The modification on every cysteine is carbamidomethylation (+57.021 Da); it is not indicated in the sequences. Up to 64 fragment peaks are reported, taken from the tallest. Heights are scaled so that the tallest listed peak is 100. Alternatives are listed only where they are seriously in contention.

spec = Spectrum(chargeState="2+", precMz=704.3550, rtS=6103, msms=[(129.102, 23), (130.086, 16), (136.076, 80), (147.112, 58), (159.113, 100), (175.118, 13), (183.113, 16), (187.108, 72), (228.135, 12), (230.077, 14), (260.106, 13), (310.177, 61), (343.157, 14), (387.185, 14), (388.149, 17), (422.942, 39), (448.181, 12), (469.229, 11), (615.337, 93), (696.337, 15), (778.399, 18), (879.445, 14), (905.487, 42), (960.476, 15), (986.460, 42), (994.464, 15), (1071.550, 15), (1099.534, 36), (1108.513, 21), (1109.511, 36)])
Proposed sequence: SVLNDTYPIEEK
Match confidence: 99%
Molecular formula: C62H98N14O23
Calculated mass: 1406.6929 Da
Error: +1.8 ppm
Matched intensity: 59%
Protein: VTC domain-containing protein (THAPSDRAFT_43150, B8CGM0)
Location: 178-189
Measured neutral mass: 1406.695 Da
Residues the ladder does not order: S1-V2, P8-E11
Fragment matches:
129.102: y1-18
130.086: y1-17
136.076: Imm-Y
147.112: y1
159.113: a2
187.108: b2
228.135: internal-LN
230.077: internal-ND
387.185: y3-18
469.229: internal-PIEE
615.337: y5
778.399: y6
879.445: y7
994.464: y8
1108.513: y9

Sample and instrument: Experimental condition: organism: Thalassiosira pseudonana; strain: CCMP1335; material: whole cells; treatment: zinc added (no cobalt); time: log phase; medium: EDTA-buffered trace metal seawater medium. Proteins were digested with trypsin. Mass spectrometer: Q Exactive.